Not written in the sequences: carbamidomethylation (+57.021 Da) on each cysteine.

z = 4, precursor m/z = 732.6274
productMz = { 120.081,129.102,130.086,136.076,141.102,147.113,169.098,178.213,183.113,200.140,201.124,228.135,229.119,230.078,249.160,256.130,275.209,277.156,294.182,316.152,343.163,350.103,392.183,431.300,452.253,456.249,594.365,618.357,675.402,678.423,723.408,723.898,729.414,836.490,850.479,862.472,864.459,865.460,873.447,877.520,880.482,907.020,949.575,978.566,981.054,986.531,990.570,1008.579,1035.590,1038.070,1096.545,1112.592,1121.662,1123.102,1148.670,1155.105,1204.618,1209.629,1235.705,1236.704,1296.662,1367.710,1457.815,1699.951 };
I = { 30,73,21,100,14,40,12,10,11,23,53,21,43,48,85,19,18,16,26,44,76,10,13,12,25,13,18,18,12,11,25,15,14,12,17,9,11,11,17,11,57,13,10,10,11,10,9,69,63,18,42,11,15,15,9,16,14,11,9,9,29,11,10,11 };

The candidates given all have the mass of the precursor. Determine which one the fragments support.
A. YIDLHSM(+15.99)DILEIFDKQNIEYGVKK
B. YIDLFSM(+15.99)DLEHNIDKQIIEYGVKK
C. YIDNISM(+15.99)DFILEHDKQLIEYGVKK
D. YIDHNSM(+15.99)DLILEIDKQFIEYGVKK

YIDNISM(+15.99)DFILEHDKQLIEYGVKK, labeled C.

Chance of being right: 99%
Interpreted peaks: 120.081 [F immonium], 129.102 [y1-H2O], 130.086 [y1-NH3], 136.076 [Y immonium], 147.113 [y1], 249.160 [a2], 275.209 [y2], 277.156 [b2], 343.163 [internal-IDN], 350.103 [internal-SM(+15.99)D], 392.183 [b3], 431.300 [y4], 456.249 [internal-IDNI], 594.365 [y5], 723.408 [y6], 729.414 [y12++], 836.490 [y7], 850.479 [y14++], 907.020 [y15++], 949.575 [y8], 1038.070 [y17++], 1123.102 [y19-CH4SO++], 1155.105 [y19++], 1457.815 [y12], 1699.951 [y14]